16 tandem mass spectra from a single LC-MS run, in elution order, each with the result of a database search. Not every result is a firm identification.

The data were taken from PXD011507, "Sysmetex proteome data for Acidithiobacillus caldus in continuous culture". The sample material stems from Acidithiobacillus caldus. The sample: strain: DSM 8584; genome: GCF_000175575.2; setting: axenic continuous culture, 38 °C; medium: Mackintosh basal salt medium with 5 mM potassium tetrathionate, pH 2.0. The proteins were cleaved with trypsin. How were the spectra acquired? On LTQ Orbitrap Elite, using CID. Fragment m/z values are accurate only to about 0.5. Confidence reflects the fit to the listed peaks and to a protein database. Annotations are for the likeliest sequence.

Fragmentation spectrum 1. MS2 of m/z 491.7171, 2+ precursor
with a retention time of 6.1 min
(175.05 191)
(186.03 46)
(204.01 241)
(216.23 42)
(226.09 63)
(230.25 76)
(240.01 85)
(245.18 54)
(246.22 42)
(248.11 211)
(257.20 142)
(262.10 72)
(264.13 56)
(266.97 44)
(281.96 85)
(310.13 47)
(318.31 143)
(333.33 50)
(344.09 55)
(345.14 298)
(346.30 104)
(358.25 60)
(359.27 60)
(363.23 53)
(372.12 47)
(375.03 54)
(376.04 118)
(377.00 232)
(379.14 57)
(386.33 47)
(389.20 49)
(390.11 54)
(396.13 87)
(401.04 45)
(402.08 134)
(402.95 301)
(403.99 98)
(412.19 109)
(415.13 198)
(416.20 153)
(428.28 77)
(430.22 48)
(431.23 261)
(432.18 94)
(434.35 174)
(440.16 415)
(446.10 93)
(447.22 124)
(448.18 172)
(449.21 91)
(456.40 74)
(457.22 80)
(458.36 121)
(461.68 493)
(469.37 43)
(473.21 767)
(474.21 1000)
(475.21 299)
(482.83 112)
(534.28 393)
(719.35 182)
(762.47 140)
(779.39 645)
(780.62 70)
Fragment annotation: none
ID: not identified

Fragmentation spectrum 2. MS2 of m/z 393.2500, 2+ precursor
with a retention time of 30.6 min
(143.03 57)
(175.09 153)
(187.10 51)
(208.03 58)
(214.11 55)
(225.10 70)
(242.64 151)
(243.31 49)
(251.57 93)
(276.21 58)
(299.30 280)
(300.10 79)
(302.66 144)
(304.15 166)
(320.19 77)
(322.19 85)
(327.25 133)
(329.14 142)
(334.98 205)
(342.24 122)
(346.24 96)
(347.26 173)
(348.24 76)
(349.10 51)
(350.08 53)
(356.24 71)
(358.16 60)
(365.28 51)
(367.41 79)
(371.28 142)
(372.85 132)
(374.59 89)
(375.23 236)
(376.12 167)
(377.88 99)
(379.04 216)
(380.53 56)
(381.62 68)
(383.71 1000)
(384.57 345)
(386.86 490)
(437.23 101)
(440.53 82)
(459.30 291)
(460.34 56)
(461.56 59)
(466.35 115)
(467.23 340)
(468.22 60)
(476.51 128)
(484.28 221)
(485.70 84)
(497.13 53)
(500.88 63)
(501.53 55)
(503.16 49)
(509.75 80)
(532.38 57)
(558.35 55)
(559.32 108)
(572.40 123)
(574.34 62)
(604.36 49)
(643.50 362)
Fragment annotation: {"y3 +QAK": 346.24, "y4 +L": 459.30, "y5 +I": 572.40, "y6 +A": 643.50, "b2 +AA": 143.03, "b3 +A": 214.11, "b4 +I": 327.25, "y3-NH3": 329.14, "y4 isotope": 460.34}
ID: AAAILQAK
Certainty: likely, 75%
Could also be: none close

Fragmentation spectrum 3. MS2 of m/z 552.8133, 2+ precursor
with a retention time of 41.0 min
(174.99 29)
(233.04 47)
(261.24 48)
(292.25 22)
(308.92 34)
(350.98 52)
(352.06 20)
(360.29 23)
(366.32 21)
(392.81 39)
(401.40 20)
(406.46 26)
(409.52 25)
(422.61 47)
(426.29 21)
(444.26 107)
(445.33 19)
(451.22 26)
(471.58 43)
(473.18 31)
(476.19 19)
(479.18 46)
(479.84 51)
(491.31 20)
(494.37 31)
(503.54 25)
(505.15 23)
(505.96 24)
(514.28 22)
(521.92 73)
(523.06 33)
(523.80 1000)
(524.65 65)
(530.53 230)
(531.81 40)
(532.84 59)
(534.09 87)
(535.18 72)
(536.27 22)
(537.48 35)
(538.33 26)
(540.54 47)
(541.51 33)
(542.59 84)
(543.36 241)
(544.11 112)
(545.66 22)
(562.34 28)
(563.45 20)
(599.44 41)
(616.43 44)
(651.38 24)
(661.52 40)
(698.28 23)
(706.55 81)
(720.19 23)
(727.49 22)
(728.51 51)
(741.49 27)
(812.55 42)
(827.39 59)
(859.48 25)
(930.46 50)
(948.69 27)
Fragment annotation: {"y1 +R": 174.99, "y3 +LR": 444.26, "y5 +GD": 616.43, "b2 +FL": 261.24, "b3 +V": 360.29, "b8": 930.46, "y3-H2O": 426.29, "y6-H2O": 727.49, "parent-H2O++": 544.11, "y3 isotope": 445.33}
ID: FLVEGDLRR
Certainty: probable, 85%
Could also be: none close

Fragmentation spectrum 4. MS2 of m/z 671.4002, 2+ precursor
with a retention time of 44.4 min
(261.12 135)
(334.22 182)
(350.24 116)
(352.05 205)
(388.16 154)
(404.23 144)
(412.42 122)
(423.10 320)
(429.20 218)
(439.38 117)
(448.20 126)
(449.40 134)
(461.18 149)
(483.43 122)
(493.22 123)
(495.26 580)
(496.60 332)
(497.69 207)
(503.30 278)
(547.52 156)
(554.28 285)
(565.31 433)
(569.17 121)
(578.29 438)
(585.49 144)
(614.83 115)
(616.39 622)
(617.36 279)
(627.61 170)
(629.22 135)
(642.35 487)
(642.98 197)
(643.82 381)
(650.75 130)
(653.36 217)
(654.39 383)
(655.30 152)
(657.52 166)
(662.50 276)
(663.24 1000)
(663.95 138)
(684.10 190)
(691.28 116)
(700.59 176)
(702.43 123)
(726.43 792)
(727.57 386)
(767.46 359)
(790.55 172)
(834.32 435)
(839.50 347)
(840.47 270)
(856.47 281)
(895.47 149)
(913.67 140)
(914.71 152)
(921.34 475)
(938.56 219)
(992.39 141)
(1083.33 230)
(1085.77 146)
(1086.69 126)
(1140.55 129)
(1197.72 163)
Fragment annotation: {"y4": 429.20, "y6 +TV": 629.22, "y7 +P": 726.43, "y8 +L": 839.50, "y9 +V": 938.56, "y10 +F": 1085.77, "b4": 404.23, "b5 +V": 503.30, "b6 +L": 616.39, "b9 +PTV": 913.67, "b9-H2O": 895.47, "parent-H2O++": 662.50, "b6 isotope": 617.36, "y7 isotope": 727.57, "y10 isotope": 1086.69}
ID: AGKFVLPTVPNAK
Certainty: probable, 90%
Could also be: none close

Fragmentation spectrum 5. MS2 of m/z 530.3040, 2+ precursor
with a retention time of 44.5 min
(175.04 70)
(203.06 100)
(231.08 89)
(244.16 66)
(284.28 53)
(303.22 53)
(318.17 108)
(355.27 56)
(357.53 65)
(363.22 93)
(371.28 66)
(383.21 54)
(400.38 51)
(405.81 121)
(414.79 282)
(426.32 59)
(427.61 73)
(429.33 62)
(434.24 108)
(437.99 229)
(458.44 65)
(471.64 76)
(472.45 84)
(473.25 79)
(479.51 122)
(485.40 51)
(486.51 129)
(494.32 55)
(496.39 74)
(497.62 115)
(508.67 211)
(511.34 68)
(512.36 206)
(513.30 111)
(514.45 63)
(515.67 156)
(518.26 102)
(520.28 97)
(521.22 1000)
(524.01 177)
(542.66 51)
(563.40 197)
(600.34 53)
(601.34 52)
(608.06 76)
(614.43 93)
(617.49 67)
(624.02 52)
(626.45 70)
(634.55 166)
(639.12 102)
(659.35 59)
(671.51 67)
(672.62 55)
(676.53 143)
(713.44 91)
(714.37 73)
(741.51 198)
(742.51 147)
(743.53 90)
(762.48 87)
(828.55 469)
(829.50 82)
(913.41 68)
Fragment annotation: {"y1 +R": 175.04, "y2 +Q": 303.22, "y3 +M": 434.24, "y5 +TV": 634.55, "y6 +Q": 762.48, "b4": 426.32, "b6 +TV": 626.45, "parent-H2O++": 521.22}
ID: ALLQTVMQR
Certainty: probable, 85%
Could also be: none close

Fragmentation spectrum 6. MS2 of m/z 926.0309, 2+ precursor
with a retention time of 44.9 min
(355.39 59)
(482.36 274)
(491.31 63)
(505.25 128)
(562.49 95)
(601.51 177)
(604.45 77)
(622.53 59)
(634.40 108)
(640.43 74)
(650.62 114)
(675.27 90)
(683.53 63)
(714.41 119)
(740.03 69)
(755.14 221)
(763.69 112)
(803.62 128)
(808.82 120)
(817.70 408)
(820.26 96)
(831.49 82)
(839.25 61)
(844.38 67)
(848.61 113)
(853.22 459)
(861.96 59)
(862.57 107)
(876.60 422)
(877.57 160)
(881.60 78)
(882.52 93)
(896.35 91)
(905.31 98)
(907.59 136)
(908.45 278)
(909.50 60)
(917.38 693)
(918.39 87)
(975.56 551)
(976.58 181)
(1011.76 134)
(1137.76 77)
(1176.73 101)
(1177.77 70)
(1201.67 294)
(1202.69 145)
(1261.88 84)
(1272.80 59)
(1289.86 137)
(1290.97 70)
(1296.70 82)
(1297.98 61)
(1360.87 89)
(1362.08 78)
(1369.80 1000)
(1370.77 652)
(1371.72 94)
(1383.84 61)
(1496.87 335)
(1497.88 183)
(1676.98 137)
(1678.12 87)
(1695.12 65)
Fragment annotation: none
ID: unidentified

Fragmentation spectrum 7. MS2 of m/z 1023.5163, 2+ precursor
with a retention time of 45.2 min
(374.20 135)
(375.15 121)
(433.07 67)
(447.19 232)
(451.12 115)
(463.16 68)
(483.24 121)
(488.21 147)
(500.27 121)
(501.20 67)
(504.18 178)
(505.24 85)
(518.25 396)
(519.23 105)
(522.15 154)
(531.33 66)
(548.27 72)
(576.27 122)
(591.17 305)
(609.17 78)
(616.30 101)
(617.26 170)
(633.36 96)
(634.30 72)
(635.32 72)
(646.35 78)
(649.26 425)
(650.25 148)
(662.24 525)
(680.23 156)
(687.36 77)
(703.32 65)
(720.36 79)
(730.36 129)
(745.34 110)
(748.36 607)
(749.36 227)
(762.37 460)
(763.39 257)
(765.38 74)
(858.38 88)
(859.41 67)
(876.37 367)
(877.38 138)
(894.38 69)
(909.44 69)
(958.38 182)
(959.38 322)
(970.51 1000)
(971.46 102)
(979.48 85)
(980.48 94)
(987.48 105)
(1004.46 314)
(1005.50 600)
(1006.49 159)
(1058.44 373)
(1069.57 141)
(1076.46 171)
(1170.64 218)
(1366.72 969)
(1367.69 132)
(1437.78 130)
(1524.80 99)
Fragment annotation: none
ID: no reliable match

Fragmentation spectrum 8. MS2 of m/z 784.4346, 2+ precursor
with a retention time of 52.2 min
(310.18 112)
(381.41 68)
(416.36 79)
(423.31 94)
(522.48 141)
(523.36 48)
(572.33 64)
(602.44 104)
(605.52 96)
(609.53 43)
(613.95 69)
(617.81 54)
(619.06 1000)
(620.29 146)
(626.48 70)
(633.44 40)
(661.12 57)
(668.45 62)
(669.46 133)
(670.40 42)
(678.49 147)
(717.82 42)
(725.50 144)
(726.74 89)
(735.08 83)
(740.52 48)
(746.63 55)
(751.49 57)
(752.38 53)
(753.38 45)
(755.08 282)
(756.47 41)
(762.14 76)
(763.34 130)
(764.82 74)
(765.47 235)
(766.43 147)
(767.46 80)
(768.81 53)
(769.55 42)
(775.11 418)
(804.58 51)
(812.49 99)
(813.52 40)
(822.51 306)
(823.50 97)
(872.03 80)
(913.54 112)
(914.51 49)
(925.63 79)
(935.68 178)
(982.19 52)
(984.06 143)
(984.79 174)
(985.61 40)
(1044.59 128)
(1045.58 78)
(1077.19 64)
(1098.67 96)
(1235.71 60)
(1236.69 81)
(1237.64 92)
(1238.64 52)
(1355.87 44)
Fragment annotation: {"y3 +RLK": 416.36, "y5 +AD": 602.44, "y6 +Y": 765.47, "y7 +G": 822.51, "y8 +L": 935.68, "y9 +Y": 1098.67, "y10++ +Q": 613.95, "y11 +E": 1355.87, "y11++": 678.49, "y12++ +L": 735.08, "b5": 633.44, "y7-H2O": 804.58, "y11-H2O++": 669.46, "parent-H2O++": 775.11, "y6 isotope": 766.43, "y7 isotope": 823.50}
ID: VLEQYLGYADRLK
Certainty: confident, 98%
Could also be: none close

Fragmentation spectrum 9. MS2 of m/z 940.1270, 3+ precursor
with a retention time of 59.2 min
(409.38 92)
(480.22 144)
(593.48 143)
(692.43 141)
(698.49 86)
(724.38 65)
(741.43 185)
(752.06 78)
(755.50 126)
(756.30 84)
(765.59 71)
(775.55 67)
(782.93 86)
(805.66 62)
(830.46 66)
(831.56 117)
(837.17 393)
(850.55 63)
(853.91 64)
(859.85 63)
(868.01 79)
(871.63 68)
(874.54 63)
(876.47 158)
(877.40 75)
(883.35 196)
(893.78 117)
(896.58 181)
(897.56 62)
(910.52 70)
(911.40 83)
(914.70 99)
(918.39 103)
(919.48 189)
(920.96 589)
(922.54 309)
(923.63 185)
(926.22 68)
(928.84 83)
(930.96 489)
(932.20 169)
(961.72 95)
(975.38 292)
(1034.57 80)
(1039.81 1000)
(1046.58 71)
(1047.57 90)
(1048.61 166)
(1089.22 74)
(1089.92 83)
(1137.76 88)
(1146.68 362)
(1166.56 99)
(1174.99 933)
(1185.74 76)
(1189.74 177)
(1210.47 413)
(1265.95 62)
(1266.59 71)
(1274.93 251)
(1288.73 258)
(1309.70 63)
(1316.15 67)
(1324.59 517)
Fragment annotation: none
ID: unassigned

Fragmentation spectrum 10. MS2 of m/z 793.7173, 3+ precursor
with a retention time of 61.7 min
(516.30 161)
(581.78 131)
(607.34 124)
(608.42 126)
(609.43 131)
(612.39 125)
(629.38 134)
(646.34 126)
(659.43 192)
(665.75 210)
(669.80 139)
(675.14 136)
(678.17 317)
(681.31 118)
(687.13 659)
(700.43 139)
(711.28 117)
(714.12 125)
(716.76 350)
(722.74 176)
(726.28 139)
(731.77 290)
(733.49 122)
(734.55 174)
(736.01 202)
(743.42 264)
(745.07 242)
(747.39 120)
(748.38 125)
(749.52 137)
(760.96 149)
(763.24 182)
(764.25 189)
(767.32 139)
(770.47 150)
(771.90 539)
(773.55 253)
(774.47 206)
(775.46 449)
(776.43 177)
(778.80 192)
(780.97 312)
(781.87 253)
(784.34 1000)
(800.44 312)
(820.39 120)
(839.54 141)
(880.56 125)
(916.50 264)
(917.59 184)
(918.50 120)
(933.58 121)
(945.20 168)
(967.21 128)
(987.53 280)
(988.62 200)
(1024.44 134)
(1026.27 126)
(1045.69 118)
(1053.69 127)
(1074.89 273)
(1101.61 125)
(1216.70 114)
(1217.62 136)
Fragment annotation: none
ID: none found

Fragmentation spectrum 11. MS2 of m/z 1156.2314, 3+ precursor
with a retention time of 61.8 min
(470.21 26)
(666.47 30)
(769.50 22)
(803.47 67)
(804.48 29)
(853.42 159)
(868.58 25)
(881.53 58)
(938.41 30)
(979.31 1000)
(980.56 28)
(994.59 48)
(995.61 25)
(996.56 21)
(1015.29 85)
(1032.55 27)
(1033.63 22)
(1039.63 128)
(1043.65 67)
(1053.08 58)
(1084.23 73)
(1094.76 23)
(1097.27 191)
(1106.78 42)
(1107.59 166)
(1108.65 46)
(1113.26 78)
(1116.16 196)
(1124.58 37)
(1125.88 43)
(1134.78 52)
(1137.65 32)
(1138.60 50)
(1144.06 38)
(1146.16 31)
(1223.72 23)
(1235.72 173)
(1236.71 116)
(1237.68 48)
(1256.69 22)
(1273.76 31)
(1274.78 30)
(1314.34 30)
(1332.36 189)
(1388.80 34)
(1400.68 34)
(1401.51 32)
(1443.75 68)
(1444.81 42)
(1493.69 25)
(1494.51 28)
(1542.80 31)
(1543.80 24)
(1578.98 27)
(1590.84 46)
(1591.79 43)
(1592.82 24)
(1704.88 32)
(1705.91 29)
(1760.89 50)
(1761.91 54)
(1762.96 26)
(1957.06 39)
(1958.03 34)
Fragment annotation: none
ID: unassigned

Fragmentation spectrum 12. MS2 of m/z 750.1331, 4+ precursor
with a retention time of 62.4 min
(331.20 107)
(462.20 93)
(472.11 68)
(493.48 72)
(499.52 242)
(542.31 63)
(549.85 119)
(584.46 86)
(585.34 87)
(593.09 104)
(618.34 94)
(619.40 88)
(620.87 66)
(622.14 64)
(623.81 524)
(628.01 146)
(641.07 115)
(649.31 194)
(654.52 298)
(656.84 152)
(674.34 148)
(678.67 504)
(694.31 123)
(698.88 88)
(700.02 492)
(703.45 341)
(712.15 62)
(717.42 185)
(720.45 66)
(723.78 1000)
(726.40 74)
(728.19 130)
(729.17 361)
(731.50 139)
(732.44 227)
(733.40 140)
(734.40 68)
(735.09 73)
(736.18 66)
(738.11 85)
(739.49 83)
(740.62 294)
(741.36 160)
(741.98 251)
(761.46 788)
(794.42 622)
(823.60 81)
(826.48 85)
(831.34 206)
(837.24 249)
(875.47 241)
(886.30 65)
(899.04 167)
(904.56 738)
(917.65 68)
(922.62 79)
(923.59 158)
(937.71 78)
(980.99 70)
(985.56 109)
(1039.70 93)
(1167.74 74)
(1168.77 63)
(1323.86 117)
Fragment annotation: none
ID: unassigned

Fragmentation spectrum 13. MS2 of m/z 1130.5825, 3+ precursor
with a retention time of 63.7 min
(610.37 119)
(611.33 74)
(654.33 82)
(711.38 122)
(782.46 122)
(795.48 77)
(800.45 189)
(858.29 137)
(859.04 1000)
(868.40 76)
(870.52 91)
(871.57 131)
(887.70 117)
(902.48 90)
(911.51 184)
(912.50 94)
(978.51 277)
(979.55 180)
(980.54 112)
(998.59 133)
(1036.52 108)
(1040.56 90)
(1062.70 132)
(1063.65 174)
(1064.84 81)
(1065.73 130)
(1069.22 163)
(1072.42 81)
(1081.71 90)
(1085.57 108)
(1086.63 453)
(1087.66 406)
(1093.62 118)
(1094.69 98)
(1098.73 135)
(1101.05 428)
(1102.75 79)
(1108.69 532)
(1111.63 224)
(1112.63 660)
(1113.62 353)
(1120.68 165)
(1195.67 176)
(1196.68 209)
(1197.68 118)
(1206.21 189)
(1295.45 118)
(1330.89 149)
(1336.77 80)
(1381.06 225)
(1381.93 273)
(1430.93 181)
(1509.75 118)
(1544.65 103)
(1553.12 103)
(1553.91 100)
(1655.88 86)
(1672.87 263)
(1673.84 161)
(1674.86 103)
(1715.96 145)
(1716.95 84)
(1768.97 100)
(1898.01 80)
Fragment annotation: none
ID: no reliable match

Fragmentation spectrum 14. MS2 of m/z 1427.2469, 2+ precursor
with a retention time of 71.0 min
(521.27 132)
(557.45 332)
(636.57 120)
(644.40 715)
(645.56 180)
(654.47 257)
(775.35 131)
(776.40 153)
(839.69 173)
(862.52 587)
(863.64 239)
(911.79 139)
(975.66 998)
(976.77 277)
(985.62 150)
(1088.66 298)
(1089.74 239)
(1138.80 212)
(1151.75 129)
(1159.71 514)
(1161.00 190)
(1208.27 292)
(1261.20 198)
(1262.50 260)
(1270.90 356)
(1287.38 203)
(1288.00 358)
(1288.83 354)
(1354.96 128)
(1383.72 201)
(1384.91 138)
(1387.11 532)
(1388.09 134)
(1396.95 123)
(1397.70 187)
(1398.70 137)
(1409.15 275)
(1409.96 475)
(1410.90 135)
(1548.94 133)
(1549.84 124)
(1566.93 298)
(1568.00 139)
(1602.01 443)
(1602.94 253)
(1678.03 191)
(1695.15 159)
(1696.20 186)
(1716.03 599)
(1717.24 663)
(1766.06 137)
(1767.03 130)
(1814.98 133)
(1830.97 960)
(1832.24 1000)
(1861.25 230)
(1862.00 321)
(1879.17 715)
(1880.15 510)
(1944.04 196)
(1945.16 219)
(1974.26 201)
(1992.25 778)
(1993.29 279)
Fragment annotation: none
ID: no peptide assigned

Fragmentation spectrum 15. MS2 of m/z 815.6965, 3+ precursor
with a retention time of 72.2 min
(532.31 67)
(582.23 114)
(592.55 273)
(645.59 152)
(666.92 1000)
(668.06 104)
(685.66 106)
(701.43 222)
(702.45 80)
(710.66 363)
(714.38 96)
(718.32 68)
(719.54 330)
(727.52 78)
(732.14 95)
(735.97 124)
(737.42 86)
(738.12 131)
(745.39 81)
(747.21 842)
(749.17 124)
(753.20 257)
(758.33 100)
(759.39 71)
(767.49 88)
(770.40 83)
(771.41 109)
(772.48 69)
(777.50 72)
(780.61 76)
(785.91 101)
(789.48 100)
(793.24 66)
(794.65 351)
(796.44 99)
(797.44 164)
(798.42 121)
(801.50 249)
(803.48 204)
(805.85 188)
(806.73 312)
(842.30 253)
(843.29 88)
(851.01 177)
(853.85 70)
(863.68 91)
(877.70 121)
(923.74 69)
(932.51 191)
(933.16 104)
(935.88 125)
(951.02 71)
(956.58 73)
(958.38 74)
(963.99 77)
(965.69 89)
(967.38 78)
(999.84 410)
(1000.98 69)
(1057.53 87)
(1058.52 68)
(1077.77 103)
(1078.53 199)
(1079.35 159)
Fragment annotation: none
ID: no peptide assigned

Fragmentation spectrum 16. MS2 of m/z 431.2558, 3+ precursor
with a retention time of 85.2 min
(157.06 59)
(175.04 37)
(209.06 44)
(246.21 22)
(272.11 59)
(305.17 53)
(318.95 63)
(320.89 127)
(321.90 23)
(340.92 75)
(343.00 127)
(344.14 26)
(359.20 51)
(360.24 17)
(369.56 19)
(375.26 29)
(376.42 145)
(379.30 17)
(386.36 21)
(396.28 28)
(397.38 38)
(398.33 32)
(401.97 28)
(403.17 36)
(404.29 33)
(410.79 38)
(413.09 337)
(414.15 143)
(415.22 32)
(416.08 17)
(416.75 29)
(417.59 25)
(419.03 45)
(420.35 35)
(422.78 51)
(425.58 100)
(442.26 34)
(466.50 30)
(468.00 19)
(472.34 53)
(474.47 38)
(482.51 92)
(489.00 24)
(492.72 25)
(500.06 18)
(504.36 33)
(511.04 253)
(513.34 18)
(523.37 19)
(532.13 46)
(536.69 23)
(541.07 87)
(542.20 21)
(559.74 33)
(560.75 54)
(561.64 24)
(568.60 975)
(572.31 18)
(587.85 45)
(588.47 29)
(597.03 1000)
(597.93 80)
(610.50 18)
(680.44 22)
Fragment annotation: none
ID: no peptide assigned